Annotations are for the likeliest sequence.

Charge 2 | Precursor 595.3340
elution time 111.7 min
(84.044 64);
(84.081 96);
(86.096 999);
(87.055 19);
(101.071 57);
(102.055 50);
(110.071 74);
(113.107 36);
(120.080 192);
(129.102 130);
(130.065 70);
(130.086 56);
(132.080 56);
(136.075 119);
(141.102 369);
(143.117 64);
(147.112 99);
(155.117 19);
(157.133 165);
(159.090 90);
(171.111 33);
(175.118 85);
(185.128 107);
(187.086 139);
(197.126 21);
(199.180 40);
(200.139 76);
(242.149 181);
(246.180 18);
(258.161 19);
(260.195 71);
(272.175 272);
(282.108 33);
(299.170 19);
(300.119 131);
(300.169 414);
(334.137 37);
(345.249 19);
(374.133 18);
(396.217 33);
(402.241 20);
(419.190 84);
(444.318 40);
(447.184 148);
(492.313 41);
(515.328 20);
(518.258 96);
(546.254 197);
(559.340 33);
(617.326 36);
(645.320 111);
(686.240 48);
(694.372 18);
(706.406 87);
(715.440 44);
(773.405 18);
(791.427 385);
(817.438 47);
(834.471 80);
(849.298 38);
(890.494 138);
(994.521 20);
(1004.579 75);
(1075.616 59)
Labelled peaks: 147.112 (y1), 246.180 (y2), 345.249 (y3), 492.313 (y4), 694.372 (y6), 791.427 (y7), 396.217 (y7(2+)), 890.494 (y8), 300.169 (b2), 129.102 (y1-H2O), 130.086 (y1-NH3), 272.175 (a2), 197.126 (int VP), 282.108 (int PSD-H2O), 300.119 (int PSD), 447.184 (int PSDF), 546.254 (int PSDFV), 645.320 (int PSDFVV), 84.081 (Imm-K-NH3), 86.096 (Imm-L/I), 120.080 (Imm-F), 159.090 (Imm-W)
Top hit: LWVPSDFVVK
Chance of being right: 99%
Mods: none
Calculated monoisotopic mass: 1188.6543 Da
Intensity explained: 56%
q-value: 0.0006
Source protein: EFR3 (MEDL_44785, A0A8S3TLF2)
Location: 288-297
Measured neutral mass: 1188.653 Da
Order not shown by the fragments: L1-W2, S5-D6
Likely co-fragmented peptide: IAGIQFDAILK/2 at m/z 594.86, with 185.128 (b2), 242.149 (b3), 260.195 (y2), 444.318 (y4), 559.340 (y5), 706.406 (y6), 834.471 (y7), 1004.579 (y9), 1075.616 (y10)

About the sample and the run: The sample was sourced from Mytilus edulis. Conditions of this sample: material: digestive gland mitochondria; extract: phosphoprotein enrichment; treatment: normoxic control. Digestion protease: trypsin. Instrument used: Q Exactive.